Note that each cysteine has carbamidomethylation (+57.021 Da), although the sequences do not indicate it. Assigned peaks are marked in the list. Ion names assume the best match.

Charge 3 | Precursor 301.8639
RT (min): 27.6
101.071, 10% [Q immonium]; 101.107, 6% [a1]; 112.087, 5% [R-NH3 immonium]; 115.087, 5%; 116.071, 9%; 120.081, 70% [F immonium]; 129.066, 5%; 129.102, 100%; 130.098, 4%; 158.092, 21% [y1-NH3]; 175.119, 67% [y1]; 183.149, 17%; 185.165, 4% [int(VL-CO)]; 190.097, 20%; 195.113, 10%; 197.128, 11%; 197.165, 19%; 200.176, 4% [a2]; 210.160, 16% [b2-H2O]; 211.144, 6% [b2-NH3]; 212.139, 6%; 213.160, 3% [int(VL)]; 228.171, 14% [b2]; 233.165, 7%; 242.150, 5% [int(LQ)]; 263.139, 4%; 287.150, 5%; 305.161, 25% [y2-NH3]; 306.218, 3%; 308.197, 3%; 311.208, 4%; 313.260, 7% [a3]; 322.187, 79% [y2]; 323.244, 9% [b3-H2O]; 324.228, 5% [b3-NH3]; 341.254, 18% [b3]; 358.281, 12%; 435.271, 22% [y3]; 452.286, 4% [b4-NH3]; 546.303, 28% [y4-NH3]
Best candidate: KVLQLFR [99%]
Modifications: none
Chemical formula: C43H74N12O9
Precursor mass error: -0.3 ppm
Explained intensity: 64%
Bond coverage: 5 of 6
From protein: Large ribosomal subunit protein uL30 (RpL7, P32100)
Organism: Drosophila melanogaster
Stretches of unproven order: K1-V2

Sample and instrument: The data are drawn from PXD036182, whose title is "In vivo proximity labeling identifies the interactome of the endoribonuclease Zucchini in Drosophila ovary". The specimen is from Drosophila melanogaster. The sample: material: ovary; extract: streptavidin-enriched biotinylated peptides. The proteins underwent trypsin digestion. Fragmentation: HCD; instrument: Orbitrap Eclipse.